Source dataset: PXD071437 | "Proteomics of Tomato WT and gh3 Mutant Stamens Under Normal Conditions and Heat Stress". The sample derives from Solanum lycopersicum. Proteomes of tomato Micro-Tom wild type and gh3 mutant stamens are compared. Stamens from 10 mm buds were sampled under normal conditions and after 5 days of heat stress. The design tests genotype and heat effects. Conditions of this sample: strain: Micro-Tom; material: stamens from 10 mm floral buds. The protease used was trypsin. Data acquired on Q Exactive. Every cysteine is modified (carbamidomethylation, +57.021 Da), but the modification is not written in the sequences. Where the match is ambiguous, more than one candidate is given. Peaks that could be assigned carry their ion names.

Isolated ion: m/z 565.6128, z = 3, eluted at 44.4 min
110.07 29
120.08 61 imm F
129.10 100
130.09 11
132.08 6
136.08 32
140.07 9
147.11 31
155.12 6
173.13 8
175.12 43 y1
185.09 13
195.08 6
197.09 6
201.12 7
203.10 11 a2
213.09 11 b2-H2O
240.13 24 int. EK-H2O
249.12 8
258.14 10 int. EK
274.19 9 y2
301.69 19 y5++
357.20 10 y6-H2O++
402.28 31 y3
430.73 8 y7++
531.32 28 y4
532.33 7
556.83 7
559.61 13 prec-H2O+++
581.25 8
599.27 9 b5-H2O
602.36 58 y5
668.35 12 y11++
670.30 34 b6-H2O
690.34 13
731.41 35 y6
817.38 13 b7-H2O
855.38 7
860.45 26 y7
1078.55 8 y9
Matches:
1. ETEKEAFEEAEKVR, very high
Modifications: none; Precursor error: +0.4 ppm; Explained intensity: 60%; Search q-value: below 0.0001